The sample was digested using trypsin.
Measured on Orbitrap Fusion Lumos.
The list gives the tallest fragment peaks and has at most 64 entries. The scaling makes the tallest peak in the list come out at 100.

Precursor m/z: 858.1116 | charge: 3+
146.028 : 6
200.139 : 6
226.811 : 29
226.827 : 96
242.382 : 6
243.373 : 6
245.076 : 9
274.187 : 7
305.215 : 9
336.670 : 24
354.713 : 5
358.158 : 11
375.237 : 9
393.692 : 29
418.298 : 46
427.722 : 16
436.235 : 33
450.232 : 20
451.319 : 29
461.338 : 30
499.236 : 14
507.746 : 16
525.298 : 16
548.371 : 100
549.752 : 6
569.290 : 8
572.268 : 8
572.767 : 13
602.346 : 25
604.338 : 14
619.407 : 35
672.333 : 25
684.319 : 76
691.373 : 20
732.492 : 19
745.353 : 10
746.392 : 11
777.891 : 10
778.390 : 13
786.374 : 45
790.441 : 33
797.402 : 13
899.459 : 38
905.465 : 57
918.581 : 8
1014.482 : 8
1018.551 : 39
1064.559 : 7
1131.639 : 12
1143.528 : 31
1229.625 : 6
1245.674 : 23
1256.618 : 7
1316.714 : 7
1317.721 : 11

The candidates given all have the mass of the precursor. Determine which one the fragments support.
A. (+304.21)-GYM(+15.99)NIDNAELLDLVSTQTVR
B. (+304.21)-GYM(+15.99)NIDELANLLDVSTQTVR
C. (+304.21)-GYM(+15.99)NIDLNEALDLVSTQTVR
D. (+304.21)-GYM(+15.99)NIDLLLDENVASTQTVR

Which one? B, (+304.21)-GYM(+15.99)NIDELANLLDVSTQTVR. b and y ions matched to peaks: 12 for A, 17 for B, 12 for C and 9 for D.

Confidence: confident
Ions assigned:
- y8, 905.465
- b4, 786.374
- y9, 1018.551
- b5, 899.459
- y7, 790.441
- b7, 1143.528
- b3, 672.333
- y11, 1245.674
- y6, 691.373
- b2, 525.298
- y5, 604.338
- y10, 1131.639
- y12 iso1, 1317.721
- int IDE, 358.158
- intact tag, 305.215
- y3, 375.237
- b6, 1014.482
- b8, 1256.618
- y12, 1316.714
- y2, 274.187